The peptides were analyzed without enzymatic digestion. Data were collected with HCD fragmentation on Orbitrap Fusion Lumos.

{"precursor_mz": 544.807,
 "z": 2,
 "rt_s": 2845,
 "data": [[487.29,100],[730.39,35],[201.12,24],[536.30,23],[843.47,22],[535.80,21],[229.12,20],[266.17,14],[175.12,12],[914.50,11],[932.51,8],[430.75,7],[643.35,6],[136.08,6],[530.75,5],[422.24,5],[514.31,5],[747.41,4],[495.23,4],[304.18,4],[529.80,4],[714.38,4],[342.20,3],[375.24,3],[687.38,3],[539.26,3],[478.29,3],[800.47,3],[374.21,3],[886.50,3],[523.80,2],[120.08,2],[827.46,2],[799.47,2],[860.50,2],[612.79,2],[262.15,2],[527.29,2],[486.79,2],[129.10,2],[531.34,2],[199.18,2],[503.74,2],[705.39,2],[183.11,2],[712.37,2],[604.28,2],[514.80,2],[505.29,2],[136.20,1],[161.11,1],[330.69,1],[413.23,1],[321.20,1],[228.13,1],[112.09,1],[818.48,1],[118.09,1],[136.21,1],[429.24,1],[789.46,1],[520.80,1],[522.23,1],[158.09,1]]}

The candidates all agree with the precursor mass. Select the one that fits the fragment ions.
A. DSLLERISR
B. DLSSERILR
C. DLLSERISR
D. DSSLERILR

C fits best.

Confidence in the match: 0.99
Ion assignments:
y8^2+ 487.29
y6-NH3 730.39
a2 201.12
parent-NH3^2+ 536.30
y7-NH3 843.47
parent-H2O^2+ 535.80
b2 229.12
y4^2+ 266.17
y1 175.12
b8 914.50
y7^2+ 430.75
y5-NH3 643.35
y7-NH3^2+ 422.24
y4-NH3 514.31
y6 747.41
b6 714.38
b3 342.20
y3 375.24
y8-H2O^2+ 478.29
y6^2+ 374.21
a8 886.50
b7 827.46
a7 799.47
y7 860.50
y2 262.15
y4 531.34
y5^2+ 330.69
immonium R-NH3 112.09
b4 429.24
y1-NH3 158.09